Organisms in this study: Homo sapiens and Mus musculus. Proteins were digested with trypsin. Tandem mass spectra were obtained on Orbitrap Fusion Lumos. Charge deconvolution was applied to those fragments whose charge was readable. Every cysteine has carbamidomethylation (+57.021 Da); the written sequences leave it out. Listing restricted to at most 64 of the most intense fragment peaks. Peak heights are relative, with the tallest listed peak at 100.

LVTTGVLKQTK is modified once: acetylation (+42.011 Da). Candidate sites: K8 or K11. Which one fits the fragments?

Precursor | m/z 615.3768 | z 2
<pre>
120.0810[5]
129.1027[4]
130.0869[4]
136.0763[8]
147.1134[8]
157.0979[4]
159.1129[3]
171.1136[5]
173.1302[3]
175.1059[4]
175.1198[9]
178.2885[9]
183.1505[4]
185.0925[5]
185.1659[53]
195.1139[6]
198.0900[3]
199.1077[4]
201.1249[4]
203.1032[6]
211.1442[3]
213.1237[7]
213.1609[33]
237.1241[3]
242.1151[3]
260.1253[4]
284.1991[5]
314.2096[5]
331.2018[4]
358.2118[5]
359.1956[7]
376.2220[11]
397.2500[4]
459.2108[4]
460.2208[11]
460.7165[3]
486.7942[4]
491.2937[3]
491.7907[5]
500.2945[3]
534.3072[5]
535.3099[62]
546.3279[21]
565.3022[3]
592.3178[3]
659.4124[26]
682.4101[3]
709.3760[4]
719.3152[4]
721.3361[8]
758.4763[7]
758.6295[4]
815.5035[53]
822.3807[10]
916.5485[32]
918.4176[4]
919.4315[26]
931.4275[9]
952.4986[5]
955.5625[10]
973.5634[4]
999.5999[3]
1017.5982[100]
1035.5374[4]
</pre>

A modification at K8 accounts for y1 at 147.1134 and y3 at 376.2220, whereas one at K11 does not. K8 carries the modification: LVTTGVLK(ac)QTK.

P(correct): 0.90
Peak identities:
| m/z | ion |
|---|---|
| 147.11 | y1 |
| 376.22 | y3 |
| 546.33 | y4 |
| 659.41 | y5 |
| 758.48 | y6 |
| 815.50 | y7 |
| 916.55 | y8 |
| 1017.60 | y9 |
| 213.16 | b2 |
| 314.21 | b3 |
| 129.10 | y1-H2O |
| 130.09 | y1-NH3 |
| 358.21 | y3-H2O |
| 359.20 | y3-NH3 |
| 500.29 | y9-H2O++ |
| 397.25 | b4-H2O |
| 185.17 | a2 |
| 157.10 | internal-GV |
| 173.13 | internal-VT-CO |
| 185.09 | internal-TT-H2O |
| 201.12 | internal-VT |
| 203.10 | internal-TT |
| 242.12 | internal-TTG-H2O |
| 260.13 | internal-TTG |
| 284.20 | internal-LK(ac) |